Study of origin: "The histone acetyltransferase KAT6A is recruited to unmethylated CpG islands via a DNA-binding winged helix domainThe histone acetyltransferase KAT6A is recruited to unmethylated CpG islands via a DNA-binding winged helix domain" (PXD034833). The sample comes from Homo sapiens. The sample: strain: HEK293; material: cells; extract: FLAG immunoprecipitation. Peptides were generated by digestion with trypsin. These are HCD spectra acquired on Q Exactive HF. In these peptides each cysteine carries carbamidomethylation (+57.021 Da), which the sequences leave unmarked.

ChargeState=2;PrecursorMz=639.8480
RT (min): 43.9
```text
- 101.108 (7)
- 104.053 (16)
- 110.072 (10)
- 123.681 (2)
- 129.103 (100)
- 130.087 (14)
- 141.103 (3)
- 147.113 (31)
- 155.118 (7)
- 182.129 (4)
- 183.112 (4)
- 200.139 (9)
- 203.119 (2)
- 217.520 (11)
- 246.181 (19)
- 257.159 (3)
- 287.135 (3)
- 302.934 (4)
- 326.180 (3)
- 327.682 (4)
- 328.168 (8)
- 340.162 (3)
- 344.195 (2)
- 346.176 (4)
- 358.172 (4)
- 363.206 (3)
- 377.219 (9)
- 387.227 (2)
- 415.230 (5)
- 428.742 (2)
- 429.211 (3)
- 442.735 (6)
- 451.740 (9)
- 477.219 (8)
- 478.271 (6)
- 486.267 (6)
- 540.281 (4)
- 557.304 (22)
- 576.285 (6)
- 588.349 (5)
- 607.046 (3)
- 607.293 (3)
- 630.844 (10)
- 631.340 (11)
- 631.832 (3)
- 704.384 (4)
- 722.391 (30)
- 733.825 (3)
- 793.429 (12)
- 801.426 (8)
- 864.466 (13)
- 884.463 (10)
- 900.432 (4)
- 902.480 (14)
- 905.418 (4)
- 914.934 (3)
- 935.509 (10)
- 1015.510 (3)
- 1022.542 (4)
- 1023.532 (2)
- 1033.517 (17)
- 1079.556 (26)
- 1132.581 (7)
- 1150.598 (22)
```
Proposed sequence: KAM[Oxidation]AM[Oxidation]KKDPVK
Certainty: 55%
Runners-up: KAM[Oxidation]AM[Oxidation]KKPDVK (prob. 30%)
Two adjacent residues could be the other way round.
Labelled peaks (top candidate): 147.113 y1 | 246.181 y2 | 1079.556 y9 | 540.281 y9++ | 1150.598 y10 | 200.139 b2 | 1033.517 b9 | 1132.581 b10 | 129.103 y1-H2O | 130.087 y1-NH3 | 182.129 b2-H2O | 183.112 b2-NH3 | 1015.510 b9-H2O | 101.108 a1 | 630.844 prec-H2O++ | 631.340 prec-NH3++ | 104.053 Imm-M